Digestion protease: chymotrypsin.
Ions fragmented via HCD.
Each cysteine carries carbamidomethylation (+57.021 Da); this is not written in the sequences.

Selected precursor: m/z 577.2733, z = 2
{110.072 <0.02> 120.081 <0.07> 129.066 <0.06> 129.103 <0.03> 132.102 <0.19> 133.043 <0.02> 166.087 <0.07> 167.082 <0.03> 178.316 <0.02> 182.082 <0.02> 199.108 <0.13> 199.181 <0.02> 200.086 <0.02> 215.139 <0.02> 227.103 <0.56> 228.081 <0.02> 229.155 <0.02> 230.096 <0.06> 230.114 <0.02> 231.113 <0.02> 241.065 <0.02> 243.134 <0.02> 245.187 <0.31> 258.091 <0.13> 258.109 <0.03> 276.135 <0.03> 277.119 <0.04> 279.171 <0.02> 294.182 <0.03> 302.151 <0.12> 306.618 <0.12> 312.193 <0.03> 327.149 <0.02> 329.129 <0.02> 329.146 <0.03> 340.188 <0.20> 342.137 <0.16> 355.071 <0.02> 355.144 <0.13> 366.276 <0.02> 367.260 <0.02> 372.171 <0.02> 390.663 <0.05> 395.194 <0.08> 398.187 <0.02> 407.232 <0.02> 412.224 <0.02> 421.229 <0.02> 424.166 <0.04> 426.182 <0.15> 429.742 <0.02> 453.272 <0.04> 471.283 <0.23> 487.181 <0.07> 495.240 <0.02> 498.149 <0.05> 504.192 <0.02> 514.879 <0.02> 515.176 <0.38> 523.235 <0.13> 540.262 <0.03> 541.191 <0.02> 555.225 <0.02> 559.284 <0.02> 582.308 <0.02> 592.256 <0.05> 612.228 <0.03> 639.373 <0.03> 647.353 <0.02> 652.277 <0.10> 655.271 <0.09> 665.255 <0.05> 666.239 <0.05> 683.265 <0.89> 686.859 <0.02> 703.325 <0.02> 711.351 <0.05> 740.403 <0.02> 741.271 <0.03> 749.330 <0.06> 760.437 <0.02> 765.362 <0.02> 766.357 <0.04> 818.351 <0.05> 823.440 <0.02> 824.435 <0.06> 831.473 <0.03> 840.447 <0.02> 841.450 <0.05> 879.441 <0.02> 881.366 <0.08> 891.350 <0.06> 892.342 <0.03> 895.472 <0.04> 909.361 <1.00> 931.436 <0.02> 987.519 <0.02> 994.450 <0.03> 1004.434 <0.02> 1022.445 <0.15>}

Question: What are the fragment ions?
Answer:
b8 909.361
b6 683.265
int PE 227.103
b4 515.176
y2 245.187
y4 471.283
int PEL 340.188
y1 132.102
b9 1022.445
int PCPA 426.182
b2 258.091
b3 355.144
int PE-CO 199.108
int PPCPA 523.235
int PCPAPE 652.277
a6 655.271
a8 881.366
int PAPE 395.194
a4 487.181
a2 230.096
b8-H2O 891.350
b6-H2O 665.255
y4-H2O 453.272
a9 994.450
y6 639.373
b5 612.228
int EL 243.134
a3 327.149
int CPA 329.129
a1 133.043
b9-H2O 1004.434
int EL-CO 215.139

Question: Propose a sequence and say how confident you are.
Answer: {"CPPCPAPELL": "confident, 98%"}

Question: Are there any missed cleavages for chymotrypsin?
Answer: Count: 1. Location: after L9.

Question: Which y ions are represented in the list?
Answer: y1, y2, y4 and y6.

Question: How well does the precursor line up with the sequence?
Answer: +1.1 ppm, based on a calculated m/z of 577.2727.

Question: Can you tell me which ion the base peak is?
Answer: For m/z 909.361, the assignment is b8: the first 8 residues (CPPCPAPE), charge 1+.